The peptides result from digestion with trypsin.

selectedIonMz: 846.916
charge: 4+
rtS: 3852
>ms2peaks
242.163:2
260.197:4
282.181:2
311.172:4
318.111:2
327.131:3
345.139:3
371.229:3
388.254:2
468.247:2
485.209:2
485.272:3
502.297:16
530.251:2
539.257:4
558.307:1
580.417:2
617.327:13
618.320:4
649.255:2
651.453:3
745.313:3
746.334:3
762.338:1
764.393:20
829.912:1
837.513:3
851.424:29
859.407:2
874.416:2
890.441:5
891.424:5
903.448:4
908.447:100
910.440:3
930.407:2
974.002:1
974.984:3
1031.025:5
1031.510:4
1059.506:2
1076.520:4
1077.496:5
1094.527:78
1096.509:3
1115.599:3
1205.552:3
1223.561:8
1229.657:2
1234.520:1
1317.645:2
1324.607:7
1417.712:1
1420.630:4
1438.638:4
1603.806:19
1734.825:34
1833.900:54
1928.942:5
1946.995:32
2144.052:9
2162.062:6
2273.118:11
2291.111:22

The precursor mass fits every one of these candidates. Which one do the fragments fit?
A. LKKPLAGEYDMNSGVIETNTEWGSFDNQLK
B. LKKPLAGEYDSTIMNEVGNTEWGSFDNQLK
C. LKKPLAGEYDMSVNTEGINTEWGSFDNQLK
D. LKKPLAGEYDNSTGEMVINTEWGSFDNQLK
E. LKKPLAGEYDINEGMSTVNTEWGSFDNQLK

Option D.

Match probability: 99%
Peaks accounted for: y2 = 260.197 | y3 = 388.254 | y4 = 502.297 | y5 = 617.327 | y6 = 764.393 | y7 = 851.424 | y8 = 908.447 | y9 = 1094.527 | y10 = 1223.561 | y11 = 1324.607 | y12 = 1438.638 | y15++ = 891.424 | b5 = 580.417 | b6 = 651.453 | b8 = 837.513 | b10 = 1115.599 | b10++ = 558.307 | b11 = 1229.657 | b13 = 1417.712 | b15 = 1603.806 | b16 = 1734.825 | b17 = 1833.900 | b18 = 1946.995 | b18++ = 974.002 | b19++ = 1031.025 | b20 = 2162.062 | b21 = 2291.111 | b24+++ = 874.416 | y3-NH3 = 371.229 | y4-NH3 = 485.272 | y8-H2O = 890.441 | y9-H2O = 1076.520 | y9-NH3 = 1077.496 | y9-NH3++ = 539.257 | y10-H2O = 1205.552 | y12-H2O = 1420.630 | b16-NH3++ = 859.407 | b18-H2O = 1928.942 | b20-H2O = 2144.052 | b21-H2O = 2273.118 | internal PLA = 282.181 | internal GEM = 318.111 | internal NTE-H2O = 327.131 | internal NTE = 345.139 | internal PLAGE = 468.247